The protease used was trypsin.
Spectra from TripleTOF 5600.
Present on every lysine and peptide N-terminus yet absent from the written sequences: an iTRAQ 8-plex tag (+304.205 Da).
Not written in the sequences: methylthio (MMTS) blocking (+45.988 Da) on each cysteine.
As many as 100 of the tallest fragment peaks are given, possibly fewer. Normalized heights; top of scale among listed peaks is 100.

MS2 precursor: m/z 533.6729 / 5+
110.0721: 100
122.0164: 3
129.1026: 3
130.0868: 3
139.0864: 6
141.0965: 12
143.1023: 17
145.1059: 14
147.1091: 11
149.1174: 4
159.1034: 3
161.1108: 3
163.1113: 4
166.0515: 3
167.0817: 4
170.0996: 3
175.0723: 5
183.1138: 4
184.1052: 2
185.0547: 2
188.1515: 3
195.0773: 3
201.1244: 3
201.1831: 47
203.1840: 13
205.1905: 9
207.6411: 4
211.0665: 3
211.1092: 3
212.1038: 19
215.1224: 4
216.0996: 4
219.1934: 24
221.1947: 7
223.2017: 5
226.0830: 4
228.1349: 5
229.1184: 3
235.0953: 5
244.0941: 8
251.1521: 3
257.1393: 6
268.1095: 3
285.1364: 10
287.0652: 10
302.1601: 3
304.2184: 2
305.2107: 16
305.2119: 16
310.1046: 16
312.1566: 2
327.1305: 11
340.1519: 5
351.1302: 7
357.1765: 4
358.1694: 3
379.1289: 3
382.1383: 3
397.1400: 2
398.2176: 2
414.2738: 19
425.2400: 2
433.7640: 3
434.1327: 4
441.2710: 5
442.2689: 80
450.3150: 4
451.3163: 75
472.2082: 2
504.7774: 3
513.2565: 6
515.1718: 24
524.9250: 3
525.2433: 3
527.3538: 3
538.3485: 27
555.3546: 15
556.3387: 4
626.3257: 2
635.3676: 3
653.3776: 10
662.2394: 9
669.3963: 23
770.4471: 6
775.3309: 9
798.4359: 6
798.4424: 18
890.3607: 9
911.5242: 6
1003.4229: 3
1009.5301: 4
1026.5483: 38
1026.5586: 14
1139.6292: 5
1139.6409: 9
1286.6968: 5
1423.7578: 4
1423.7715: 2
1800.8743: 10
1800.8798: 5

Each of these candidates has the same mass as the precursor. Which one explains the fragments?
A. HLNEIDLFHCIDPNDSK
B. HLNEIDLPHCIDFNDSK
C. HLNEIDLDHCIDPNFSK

Best fit: A
How many b and y ions match? 14 for A, 10 for B and 9 for C.

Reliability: confident, 99%
Fragment matches:
110.07 → imm. H
201.12 → int. ID-CO
212.10 → int. PN
216.10 → int. NE-CO
226.08 → int. NE-H2O
228.13 → int. LN
229.12 → int. ID
244.09 → int. NE
257.14 → int. FH-CO
285.14 → int. FH
305.21 → whole tag
327.13 → int. DPN
357.18 → int. LNE
398.22 → int. LFH
414.27 → a1
434.13 → int. FHC
442.27 → b1
451.32 → y1
504.78 → b6-H2O^2+
515.17 → int. HCID
524.93 → b10^3+
527.35 → a2
538.35 → y2
555.35 → b2
635.37 → y3-H2O
653.38 → y3
669.40 → b3
770.45 → a4
798.44 → b4
911.52 → b5
1009.53 → b6-NH3
1026.55 → b6
1139.64 → b7
1286.70 → b8
1423.76 → b9
1800.87 → b12